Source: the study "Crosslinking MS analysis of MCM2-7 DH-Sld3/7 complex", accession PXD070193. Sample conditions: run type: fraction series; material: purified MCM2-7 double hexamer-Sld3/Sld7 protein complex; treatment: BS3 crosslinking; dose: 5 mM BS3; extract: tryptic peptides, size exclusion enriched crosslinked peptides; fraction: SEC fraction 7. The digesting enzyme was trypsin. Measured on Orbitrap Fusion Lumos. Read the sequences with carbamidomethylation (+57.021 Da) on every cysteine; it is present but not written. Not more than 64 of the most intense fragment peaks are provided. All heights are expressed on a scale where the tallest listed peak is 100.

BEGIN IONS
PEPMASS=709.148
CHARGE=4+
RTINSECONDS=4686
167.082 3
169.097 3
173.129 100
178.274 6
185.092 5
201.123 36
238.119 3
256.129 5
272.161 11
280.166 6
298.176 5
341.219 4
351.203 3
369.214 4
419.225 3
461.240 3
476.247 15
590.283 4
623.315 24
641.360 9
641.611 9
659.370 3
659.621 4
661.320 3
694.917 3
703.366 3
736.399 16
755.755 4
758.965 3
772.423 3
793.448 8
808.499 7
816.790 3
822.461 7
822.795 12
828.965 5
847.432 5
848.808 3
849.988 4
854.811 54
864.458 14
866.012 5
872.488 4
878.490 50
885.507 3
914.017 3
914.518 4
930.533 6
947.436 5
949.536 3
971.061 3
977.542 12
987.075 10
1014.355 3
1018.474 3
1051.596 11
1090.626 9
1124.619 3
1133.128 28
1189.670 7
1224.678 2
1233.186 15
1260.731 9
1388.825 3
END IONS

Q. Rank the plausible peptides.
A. SIAPSIYELEDVKKGILLQLFGGTNK
Chance of being right: 99%

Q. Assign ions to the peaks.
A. y4 (419.225) | y5 (476.247) | y6 (623.315) | y7 (736.399) | y8 (864.458) | y9 (977.542) | y10 (1090.626) | y12 (1260.731) | y13 (1388.825) | y13²⁺ (694.917) | y14²⁺ (758.965) | y15²⁺ (808.499) | y16²⁺ (866.012) | y17²⁺ (930.533) | y18²⁺ (987.075) | y19²⁺ (1051.596) | y20²⁺ (1133.128) | y20³⁺ (755.755) | y21²⁺ (1189.670) | y21³⁺ (793.448) | y22²⁺ (1233.186) | y22³⁺ (822.461) | y23³⁺ (854.811) | y23⁴⁺ (641.360) | y24³⁺ (878.490) | b2 (201.123) | b3 (272.161) | b4 (369.214) | b16²⁺ (872.488) | y8-NH3 (847.432) | y20-NH3²⁺ (1124.619) | y22-NH3²⁺ (1224.678) | b4-H2O (351.203) | a2 (173.129) | a4 (341.219) | int PS-H2O (167.082) | int AP (169.097) | int PS (185.092) | int APS-H2O (238.119) | int APS (256.129) | int PSI-H2O (280.166) | int PSI (298.176) | int PSIY (461.240) | int PSIYE (590.283) | int PSIYEL (703.366) | y23⁴⁺ isotope (641.611) | y22³⁺ isotope (822.795)